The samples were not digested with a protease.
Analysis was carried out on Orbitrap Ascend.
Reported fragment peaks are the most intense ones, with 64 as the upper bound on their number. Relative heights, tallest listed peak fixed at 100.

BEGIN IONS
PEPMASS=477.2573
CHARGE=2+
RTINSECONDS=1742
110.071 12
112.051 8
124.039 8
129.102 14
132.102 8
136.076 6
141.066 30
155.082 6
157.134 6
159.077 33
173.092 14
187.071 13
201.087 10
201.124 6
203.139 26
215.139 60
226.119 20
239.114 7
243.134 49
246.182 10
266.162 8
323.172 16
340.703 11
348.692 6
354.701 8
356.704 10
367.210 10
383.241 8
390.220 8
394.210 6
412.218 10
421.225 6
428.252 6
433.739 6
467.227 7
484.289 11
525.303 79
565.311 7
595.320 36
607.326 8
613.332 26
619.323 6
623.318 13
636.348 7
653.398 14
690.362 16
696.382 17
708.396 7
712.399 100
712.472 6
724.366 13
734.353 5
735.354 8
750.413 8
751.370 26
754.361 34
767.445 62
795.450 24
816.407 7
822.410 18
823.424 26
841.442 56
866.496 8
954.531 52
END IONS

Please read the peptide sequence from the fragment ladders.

Given a precursor m/z of 477.2573 and a charge of 2+, the neutral mass equals 952.500 Da.

y series | from C-terminus | start H2O + H+ (19.018):
y1 132.102: +113.084 = L/I
y2 203.139: +71.037 = A
y4 428.252: +225.113 = maybe P + Q; order not shown
y5 525.303: +97.051 = P
y6 653.398: +128.095 = K
y7 767.445: +114.047 = N
From: last y ion; to: whole peptide (MH+); difference: 186.06 = maybe W, or A + D, or E + G; order not shown

The b series goes from the N-terminus, and its starting value is a proton (1.007):
b? 187.071: +186.064 = maybe W, or A + D, or E + G; order not shown
b? 623.318: +436.247 = an unread stretch
b? 751.370: +128.052 = Q
b? 822.410: +71.040 = A
Subtract the last b ion from the whole peptide (MH+, less water): 113.09 = L/I

The complement of y 428.252 lies 97.06 from b 623.318: P

Partial sequence: [186.064 Da]NKPPQAL. Each L may be isoleucine.

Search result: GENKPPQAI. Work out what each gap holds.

186.064: GE, 186.064 by calculation
Its calculated mass is 952.498 Da, and the precursor gives 952.500.

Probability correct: 0.99
What each peak is: 132.102 = y1 | 203.139 = y2 | 428.252 = y4 | 525.303 = y5 | 653.398 = y6 | 767.445 = y7 | 187.071 = b2 | 623.318 = b6 | 751.370 = b7 | 822.410 = b8 | 750.413 = y7-NH3 | 734.353 = b7-NH3 | 159.077 = a2 | 595.320 = a6 | 323.172 = int PPQ | 394.210 = int PPQA